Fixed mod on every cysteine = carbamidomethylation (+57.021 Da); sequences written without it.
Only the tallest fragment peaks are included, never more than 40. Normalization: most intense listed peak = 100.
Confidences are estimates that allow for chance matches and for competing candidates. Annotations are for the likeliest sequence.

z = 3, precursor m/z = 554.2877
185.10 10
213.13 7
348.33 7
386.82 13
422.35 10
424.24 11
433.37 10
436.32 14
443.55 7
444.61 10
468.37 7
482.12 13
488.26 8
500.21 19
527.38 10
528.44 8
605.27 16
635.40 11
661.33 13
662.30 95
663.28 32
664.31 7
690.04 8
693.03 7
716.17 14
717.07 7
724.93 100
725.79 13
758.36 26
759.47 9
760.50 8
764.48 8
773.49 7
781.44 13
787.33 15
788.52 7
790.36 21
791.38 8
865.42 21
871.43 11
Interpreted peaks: {"y1": 185.10, "y3": 433.37, "y5": 605.27, "y6": 662.30, "y7": 790.36, "y12²⁺": 724.93, "y13²⁺": 781.44, "b2": 213.13, "b6": 758.36, "b7": 871.43, "b8²⁺": 500.21, "y7-H2O²⁺": 386.82, "b7²⁺ or a4": 436.32, "y6 isotope": 663.28, "b6 isotope": 759.47, "y7 isotope": 791.38}
Rank 1: VIK[Label:13C(6)15N(2)]DFM[Oxidation]IQGGDFTR[Label:13C(6)15N(4)] - confident
Molecular formula: C61[13C]12H115N13[15N]6O22S | Calculated mass: 1659.8409 Da | Intensity explained: 63% | Bonds covered: 8 of 13 | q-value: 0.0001 | Source protein: Peptidyl-prolyl cis-trans isomerase B (PPIB, P23284) | Species: Homo sapiens | Order not shown by the fragments: K3-M6, G10-D11, F12-T13

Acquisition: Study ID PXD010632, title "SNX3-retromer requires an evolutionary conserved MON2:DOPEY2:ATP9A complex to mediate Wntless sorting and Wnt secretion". This sample is of Homo sapiens origin. Experimental condition: strain: RPE-1; material: cell lysate; extract: GFP nanotrap immunoprecipitation; silac channels: GFP (light), GFP-SNX3 (medium), GFP-SNX12 (heavy). For digestion, trypsin was used. Measured on LTQ Orbitrap Velos (CID). Expect fragment mass errors of up to 0.5 m/z.